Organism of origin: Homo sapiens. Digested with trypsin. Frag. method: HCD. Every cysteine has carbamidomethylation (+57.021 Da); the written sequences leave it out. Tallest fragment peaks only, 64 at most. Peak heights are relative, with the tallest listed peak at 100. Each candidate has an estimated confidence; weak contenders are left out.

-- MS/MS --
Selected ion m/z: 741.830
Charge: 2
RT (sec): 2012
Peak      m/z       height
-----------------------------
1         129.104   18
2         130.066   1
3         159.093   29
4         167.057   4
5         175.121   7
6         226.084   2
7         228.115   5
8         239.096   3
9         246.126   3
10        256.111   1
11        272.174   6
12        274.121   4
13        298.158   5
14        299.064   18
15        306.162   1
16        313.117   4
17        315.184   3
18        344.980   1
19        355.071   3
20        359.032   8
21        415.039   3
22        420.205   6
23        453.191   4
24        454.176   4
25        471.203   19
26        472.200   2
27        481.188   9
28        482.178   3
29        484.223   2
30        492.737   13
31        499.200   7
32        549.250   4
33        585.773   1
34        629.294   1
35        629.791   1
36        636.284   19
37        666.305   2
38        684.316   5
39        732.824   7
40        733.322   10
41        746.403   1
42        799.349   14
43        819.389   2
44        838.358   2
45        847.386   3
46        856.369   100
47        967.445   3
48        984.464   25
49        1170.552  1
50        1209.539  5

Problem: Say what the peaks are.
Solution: 175.12 y1 | 306.16 y2 | 420.21 y3 | 549.25 y4 | 636.28 y5 | 799.35 y6 | 856.37 y7 | 984.46 y8 | 492.74 y8++ | 1170.55 y9 | 585.77 y9++ | 629.29 y10++ | 226.08 b2 | 313.12 b3 | 499.20 b4 | 684.32 b6 | 847.39 b7 | 838.36 y7-H2O | 967.45 y8-NH3 | 484.22 y8-NH3++ | 481.19 b4-H2O | 666.31 b6-H2O | 471.20 a4 | 819.39 a7 | 732.82 precursor-H2O++ | 733.32 precursor-NH3++ | 246.13 int. SW-CO | 256.11 int. SW-H2O | 274.12 int. SW | 315.18 int. WK | 159.09 immonium W | 629.79 y10++ M+1

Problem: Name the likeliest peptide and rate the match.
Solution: (-17.03)-QNSWKGYSENMR - 99%

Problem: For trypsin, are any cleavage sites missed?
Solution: Missed sites: 1, after K5.